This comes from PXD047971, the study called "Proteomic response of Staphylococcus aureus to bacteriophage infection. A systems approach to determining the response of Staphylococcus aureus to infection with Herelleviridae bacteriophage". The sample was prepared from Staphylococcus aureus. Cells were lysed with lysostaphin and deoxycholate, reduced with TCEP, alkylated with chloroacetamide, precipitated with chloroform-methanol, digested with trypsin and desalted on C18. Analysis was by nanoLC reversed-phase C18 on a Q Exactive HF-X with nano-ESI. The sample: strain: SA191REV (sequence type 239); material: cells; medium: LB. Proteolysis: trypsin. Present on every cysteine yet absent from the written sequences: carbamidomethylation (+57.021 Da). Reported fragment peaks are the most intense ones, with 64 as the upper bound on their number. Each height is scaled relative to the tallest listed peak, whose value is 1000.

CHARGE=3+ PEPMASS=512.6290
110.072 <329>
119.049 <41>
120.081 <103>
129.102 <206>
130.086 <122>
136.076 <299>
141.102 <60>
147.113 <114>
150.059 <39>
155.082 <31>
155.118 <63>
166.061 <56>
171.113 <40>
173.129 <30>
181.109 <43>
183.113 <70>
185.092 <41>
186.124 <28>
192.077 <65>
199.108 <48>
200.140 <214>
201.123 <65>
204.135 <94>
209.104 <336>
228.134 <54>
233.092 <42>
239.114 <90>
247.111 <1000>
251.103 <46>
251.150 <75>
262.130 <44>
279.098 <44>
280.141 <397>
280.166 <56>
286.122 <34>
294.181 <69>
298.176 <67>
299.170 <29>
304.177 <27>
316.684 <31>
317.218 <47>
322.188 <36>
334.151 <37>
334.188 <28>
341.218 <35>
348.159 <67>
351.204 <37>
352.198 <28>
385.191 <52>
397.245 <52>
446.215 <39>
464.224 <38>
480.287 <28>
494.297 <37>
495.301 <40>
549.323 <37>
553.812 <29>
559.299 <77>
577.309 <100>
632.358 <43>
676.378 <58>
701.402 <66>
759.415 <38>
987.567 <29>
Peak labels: 147.113 is y1 | 204.135 is y2 | 317.218 is y3 | 701.402 is y7 | 351.204 is y7^2 | 987.567 is y10 | 228.134 is b2 | 299.170 is b3 | 129.102 is y1-H2O | 130.086 is y1-NH3 | 186.124 is y2-H2O | 553.812 is y11-H2O^2 | 632.358 is b6-H2O | 200.140 is a2 | 286.122 is int PGM | 322.188 is int AIH | 334.188 is int IHT-H2O | 352.198 is int IHT | 385.191 is int PGMV | 110.072 is H immonium
Top candidate: NIAIHTGKPGMVIGK
Estimated probability: 95%
Modifications: none; Elemental formula: C68H118N20O18S; Calculated mass: 1534.8654 Da; Error: -0.1 ppm; Share of listed intensity explained: 28%; Species: Staphylococcus aureus; Neutral mass: 1534.865 Da; Specificity: one end was not made by the enzyme